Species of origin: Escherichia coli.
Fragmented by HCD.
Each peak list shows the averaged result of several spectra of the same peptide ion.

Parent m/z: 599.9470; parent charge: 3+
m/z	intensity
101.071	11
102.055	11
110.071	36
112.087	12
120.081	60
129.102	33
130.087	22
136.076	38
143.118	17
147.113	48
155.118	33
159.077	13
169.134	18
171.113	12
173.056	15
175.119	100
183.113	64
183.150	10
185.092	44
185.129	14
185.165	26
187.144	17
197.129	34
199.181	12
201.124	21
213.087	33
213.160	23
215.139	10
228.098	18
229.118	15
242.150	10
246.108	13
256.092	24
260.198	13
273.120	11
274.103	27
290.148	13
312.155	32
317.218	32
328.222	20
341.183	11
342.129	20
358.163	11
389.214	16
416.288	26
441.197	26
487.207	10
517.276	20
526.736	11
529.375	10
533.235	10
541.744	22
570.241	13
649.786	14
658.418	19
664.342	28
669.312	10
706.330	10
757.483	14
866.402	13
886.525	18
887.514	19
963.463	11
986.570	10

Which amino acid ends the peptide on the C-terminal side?
R (arginine).

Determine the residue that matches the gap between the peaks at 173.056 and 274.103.
The difference is 101.047, which corresponds to threonine (T), residue mass 101.048.

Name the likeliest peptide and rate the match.
DGTLISEPPSDFQVDR and a sodium ion in place of a proton (+21.982 Da), position not fixed by the fragments 99%

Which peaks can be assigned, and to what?
imm(Q) (101.071), imm(R-NH3) (112.087), imm(F) (120.081), b2 (173.056), y1 (175.119), a3 (246.108), b3-H2O (256.092), y2-NH3 (273.120), b3 (274.103), y2 (290.148), internal-TLI (328.222), y3 (389.214), y4 (517.276), y11^2 (649.786), y5 (664.342), y12^2 (706.330), y7 (866.402), y8 (963.463)

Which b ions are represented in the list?
b2 and b3.